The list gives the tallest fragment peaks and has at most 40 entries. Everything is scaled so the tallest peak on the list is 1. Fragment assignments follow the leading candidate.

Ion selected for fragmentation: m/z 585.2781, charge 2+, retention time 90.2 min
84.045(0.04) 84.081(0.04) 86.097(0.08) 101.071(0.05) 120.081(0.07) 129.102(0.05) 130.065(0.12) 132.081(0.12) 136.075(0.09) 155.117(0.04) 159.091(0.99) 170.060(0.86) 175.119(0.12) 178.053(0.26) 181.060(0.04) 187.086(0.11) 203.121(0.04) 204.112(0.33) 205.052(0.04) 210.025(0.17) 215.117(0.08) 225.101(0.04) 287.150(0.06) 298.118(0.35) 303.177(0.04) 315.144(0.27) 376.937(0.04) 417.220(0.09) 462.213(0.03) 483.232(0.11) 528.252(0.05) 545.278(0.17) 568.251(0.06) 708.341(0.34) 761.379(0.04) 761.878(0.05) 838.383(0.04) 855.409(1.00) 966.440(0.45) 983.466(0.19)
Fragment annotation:
mz,ion
175.119,y1
303.177,y2
417.220,y3
545.278,y4
708.341,y5
855.409,y6
983.466,y7
315.144,b2
462.213,b3
528.252,y4-NH3
838.383,y6-NH3
966.440,y7-NH3
298.118,b2-NH3
287.150,a2
84.045,imm Q-NH3
101.071,imm Q
120.081,imm F
136.075,imm Y
159.091,imm W
Possible sequences: {"WQFYQNQR": "99%"}
Mods: none; Bonds covered: 7 of 7; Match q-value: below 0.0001; Taxon: Homo sapiens; Neutral mass: 1168.542 Da; Residues whose order the peaks leave open: none

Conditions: The study covers Homo sapiens and Mus musculus. Protease for the digest: trypsin. Measurements were performed with Q Exactive as the instrument.